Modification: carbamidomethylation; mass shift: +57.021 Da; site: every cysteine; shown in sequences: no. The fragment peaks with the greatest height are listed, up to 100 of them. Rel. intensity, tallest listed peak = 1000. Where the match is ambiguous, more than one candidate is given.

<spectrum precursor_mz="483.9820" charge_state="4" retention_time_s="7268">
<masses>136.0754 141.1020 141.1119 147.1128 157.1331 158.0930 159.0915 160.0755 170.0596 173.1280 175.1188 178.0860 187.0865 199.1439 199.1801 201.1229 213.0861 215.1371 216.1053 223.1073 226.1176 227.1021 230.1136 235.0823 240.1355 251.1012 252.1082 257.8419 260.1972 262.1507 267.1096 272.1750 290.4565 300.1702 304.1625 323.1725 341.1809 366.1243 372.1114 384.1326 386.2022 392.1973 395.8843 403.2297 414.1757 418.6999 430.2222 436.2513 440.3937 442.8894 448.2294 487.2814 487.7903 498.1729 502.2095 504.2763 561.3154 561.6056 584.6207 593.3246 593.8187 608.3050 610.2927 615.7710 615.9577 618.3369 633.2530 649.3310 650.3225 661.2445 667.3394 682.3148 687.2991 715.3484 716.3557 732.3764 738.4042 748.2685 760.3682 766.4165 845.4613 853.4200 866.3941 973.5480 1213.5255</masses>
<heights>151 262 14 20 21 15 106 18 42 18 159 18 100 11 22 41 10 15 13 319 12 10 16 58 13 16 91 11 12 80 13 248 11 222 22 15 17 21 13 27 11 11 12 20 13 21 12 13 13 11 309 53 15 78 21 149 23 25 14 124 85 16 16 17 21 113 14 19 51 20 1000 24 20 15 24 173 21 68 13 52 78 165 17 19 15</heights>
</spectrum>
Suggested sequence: SYNHMDPDKLNGLWSR
Confidence: very strong, 99%
Competing matches: none found
Elemental formula: C84H125N25O26S | Error: +2.1 ppm | Intensity explained: 40% | Order not fixed by the main ion series: N3-H4, P7-D8
What each peak is:
| m/z | ion |
|---|---|
| 175.1188 | y1 |
| 262.1507 | y2 |
| 448.2294 | y3 |
| 561.3154 | y4 |
| 618.3369 | y5 |
| 732.3764 | y6 |
| 845.4613 | y7 |
| 973.5480 | y8 |
| 487.2814 | y8++ |
| 593.3246 | y10++ |
| 395.8843 | y10+++ |
| 716.3557 | y12++ |
| 561.6056 | y14+++ |
| 615.9577 | y15+++ |
| 251.1012 | b2 |
| 502.2095 | b4 |
| 633.2530 | b5 |
| 748.2685 | b6 |
| 158.0930 | y1-NH3 |
| 430.2222 | y3-H2O |
| 216.1053 | y3-NH3++ |
| 715.3484 | y6-NH3 |
| 366.1243 | b6-NH3++ |
| 223.1073 | a2 |
| 341.1809 | internal-PDK |
| 384.1326 | internal-HMD |
| 498.1729 | internal-NHMD |
| 136.0754 | immonium Y |
| 159.0915 | immonium W |

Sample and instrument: The sample originates from Homo sapiens. Conditions of this sample: material: peripheral blood mononuclear cell nuclear extract; treatment: none (nuclear proteome); extract: nuclear extract, FASP digest; method: label-free, SAX fractionation; fraction: SAX pH 6. Spectra were acquired by HCD fragmentation.